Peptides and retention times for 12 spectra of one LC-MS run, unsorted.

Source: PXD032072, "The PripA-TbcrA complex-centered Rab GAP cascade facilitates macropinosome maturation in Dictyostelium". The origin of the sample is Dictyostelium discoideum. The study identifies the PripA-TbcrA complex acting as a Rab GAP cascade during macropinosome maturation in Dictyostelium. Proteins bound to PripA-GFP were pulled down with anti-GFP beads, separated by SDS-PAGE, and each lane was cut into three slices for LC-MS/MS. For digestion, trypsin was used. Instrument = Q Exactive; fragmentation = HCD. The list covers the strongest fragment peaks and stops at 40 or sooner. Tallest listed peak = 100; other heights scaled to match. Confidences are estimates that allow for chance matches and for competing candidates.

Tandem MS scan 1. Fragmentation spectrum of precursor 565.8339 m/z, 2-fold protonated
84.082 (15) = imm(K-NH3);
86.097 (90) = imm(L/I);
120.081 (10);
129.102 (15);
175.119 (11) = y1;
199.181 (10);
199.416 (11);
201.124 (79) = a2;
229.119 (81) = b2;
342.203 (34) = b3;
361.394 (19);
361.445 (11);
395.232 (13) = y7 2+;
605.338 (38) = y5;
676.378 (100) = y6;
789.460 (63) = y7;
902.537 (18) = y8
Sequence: DLLIASQSKR - 0.99
RT (min): 26.0

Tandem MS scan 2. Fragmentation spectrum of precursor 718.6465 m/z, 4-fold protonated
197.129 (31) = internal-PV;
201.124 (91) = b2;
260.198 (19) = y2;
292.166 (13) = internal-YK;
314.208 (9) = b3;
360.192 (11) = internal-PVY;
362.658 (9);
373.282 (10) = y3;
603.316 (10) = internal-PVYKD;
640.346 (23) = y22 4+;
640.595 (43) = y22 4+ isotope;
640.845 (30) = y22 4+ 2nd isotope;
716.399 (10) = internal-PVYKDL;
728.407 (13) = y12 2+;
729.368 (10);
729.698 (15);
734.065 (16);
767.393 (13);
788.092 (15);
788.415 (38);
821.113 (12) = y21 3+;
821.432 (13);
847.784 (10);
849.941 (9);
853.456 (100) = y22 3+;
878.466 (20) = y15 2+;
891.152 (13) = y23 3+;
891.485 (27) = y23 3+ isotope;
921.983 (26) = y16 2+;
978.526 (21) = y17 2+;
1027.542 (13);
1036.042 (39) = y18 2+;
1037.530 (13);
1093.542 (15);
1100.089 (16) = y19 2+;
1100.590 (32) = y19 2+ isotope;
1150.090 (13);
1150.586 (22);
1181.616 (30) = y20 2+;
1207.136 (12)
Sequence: SLLPVYKDLSGNEESKRPENLEILK - 0.99
RT (min): 48.4

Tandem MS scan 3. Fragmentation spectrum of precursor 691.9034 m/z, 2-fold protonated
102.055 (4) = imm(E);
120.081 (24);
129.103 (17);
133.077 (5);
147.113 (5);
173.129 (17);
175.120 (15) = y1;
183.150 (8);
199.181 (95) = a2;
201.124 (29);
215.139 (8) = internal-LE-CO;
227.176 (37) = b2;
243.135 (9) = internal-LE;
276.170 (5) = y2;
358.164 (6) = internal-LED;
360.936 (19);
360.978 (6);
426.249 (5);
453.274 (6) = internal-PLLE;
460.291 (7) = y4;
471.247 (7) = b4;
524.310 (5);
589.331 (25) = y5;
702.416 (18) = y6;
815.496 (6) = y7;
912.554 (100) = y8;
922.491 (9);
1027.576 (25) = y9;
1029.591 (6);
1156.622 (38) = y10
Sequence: LLEDPLLELATR - 0.99
RT (min): 66.2

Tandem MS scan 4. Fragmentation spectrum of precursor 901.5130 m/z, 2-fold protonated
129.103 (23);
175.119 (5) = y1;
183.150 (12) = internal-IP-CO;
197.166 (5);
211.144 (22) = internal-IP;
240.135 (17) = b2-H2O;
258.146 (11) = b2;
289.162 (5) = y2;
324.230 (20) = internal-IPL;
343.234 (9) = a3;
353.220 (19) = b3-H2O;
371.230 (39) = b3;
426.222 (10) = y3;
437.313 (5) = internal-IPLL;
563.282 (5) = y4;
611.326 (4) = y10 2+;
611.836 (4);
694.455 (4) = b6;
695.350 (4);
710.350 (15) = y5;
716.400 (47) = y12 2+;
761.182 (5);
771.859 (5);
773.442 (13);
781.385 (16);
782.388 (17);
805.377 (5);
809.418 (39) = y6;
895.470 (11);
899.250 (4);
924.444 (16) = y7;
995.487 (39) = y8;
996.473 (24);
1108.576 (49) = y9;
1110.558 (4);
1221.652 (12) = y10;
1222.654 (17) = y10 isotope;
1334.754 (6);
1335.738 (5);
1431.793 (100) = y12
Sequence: KEIPLLLADVFHHNR - 0.99
RT (min): 47.1

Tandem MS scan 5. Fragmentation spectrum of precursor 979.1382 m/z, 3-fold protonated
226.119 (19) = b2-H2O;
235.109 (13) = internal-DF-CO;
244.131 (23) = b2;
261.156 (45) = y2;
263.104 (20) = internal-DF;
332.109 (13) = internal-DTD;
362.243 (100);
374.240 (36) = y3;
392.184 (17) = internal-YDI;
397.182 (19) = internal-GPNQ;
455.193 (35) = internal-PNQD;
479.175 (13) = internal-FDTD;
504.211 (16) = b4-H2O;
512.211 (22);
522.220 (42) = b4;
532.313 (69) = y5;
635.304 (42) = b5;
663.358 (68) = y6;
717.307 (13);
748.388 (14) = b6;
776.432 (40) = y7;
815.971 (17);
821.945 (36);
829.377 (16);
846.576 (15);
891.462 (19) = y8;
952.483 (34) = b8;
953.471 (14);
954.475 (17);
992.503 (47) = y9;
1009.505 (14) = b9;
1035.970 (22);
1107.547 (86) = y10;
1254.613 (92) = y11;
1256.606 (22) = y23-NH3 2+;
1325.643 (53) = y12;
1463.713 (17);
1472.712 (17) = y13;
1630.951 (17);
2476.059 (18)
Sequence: DKYDILGFGPNQDFAFDTDIMGTLNK - 0.99
RT (min): 79.6

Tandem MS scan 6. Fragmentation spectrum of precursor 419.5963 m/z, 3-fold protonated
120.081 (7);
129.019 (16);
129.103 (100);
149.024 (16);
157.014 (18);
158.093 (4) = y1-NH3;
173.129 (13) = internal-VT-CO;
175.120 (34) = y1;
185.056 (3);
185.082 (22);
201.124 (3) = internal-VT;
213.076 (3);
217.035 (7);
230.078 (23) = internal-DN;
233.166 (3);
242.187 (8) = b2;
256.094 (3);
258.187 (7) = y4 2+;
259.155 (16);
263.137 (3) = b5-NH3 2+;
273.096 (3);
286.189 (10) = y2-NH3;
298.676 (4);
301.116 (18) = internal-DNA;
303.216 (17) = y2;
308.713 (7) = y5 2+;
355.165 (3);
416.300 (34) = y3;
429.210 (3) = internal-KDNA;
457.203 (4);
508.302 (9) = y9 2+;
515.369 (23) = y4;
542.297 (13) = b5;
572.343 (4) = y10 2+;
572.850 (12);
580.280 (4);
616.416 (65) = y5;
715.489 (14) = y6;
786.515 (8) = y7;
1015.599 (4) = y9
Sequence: LKDNAVTVIKR - 0.99
RT (min): 14.1

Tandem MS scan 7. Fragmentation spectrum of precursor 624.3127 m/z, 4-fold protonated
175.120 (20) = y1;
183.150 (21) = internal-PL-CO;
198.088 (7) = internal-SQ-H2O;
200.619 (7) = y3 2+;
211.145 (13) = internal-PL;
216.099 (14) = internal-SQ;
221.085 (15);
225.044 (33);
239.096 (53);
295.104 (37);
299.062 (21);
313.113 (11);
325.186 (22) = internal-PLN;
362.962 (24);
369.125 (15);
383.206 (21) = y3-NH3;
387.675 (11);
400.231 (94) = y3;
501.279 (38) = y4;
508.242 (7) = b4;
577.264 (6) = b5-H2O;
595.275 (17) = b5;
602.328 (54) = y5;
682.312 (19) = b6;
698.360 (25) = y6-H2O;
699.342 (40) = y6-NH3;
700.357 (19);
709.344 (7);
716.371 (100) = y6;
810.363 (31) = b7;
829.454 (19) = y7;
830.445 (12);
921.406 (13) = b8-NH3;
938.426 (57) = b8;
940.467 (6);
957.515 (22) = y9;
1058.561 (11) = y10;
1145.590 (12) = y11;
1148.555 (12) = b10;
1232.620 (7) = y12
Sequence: KYSESSQQPLNSSTGAINTTPQR - 0.99
RT (min): 28.3

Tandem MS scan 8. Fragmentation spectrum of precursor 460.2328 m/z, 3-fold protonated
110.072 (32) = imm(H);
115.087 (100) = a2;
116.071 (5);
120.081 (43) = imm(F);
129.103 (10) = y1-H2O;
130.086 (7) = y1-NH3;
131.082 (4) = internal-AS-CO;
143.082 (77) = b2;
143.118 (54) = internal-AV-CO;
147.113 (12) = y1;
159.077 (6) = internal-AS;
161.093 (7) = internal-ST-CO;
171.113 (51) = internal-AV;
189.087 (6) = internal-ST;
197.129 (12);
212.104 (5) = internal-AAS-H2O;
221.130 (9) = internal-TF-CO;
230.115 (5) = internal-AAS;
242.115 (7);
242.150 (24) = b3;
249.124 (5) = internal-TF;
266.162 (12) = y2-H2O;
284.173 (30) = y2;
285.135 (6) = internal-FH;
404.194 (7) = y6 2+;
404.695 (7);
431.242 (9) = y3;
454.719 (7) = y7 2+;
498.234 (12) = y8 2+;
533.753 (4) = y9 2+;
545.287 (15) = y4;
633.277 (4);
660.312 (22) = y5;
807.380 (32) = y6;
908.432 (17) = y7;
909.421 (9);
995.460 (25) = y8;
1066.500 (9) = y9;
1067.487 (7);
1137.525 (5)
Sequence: AAVAASTFDNFHK - 0.99
RT (min): 30.0

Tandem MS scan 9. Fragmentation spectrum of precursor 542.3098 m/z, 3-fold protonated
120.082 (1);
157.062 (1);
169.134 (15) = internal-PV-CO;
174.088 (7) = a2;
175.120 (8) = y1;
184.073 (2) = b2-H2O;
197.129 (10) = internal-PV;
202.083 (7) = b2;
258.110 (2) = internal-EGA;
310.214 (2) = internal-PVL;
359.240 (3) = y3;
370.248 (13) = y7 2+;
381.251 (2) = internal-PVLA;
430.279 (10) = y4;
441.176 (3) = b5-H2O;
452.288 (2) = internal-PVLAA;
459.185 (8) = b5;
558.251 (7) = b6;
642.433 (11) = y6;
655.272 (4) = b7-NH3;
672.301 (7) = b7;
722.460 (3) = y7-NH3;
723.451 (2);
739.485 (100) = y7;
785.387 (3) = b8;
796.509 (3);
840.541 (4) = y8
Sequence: NSEGAVNLTPVLAALR - 0.99
RT (min): 61.4

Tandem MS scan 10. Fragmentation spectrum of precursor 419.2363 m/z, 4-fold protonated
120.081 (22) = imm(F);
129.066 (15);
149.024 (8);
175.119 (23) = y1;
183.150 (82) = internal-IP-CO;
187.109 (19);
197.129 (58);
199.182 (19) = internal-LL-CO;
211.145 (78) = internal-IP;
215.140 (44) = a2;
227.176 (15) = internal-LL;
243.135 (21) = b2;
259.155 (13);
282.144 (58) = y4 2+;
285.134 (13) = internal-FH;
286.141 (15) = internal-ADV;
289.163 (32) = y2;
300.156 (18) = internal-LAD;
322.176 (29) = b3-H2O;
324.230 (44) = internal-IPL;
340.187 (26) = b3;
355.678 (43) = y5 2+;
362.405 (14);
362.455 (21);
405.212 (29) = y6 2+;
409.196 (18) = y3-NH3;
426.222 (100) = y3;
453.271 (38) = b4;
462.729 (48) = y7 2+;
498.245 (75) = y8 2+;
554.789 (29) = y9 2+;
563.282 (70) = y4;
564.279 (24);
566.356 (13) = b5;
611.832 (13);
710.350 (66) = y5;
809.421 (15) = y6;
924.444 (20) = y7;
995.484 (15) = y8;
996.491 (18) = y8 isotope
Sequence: EIPLLLADVFHHNR - 0.99
RT (min): 56.8

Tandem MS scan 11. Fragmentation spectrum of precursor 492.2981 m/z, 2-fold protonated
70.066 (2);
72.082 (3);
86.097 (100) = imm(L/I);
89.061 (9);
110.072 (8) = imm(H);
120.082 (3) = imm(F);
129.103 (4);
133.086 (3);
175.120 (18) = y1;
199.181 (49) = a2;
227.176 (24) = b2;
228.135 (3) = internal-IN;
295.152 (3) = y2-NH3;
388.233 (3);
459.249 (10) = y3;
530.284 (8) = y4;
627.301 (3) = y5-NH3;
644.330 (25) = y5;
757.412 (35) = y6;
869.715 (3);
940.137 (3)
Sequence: LLINAFHR - 0.99
RT (min): 0.4

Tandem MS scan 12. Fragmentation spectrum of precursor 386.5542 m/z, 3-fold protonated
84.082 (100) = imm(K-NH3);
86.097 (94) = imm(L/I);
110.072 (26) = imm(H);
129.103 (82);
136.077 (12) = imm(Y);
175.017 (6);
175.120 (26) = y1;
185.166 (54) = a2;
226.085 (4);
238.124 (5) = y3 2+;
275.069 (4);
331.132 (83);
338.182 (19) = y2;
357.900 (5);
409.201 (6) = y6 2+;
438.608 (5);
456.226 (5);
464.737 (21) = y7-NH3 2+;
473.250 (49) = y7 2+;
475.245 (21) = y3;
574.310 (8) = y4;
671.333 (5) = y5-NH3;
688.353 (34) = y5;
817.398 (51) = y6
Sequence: VIKENVHYR - 0.99
RT (min): 12.2